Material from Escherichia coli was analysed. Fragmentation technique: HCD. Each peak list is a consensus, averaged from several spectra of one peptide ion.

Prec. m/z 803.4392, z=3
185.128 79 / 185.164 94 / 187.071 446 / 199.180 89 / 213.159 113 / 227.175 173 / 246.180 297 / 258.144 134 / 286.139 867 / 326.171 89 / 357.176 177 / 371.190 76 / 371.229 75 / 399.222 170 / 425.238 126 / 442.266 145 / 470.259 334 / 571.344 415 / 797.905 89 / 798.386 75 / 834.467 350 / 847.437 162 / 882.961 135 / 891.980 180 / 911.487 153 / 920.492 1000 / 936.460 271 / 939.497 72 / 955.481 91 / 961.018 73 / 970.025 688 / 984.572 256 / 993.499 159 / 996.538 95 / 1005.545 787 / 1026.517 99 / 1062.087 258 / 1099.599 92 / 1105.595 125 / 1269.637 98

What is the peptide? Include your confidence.
GEVLAVGN(+0.98)GRILEN(+0.98)GEVKPLDVK
Conf.: 99%

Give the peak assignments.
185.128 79 int(LA) / 185.164 94 int(VL-CO) / 187.071 446 b2 / 199.180 89 int(IL-CO) / 213.159 113 int(VL) / 227.175 173 int(IL) / 246.180 297 y2 / 258.144 134 a3 / 286.139 867 b3 / 326.171 89 int(PLD) / 357.176 177 ? / 371.190 76 ? / 371.229 75 a4 / 399.222 170 b4 / 425.238 126 int(PLDV) / 442.266 145 a5 / 470.259 334 b5 / 571.344 415 y5 / 797.905 89 ? / 798.386 75 ? / 834.467 350 y15^2+ / 847.437 162 ? / 882.961 135 ? / 891.980 180 y16^2+ / 911.487 153 y17-H2O^2+ / 920.492 1000 y17^2+ / 936.460 271 ? / 939.497 72 ? / 955.481 91 ? / 961.018 73 y18-H2O^2+ / 970.025 688 y18^2+ / 984.572 256 y9 / 993.499 159 ? / 996.538 95 y19-H2O^2+ / 1005.545 787 y19^2+ / 1026.517 99 ? / 1062.087 258 y20^2+ / 1099.599 92 y10 / 1105.595 125 ? / 1269.637 98 ?

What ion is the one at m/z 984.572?
The peak at m/z 984.572 is the ion y9, which here means the last 9 residues (GEVKPLDVK), charge 1+.

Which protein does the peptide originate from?
Co-chaperonin GroES (groES, P0A6F9), residues 38 to 60.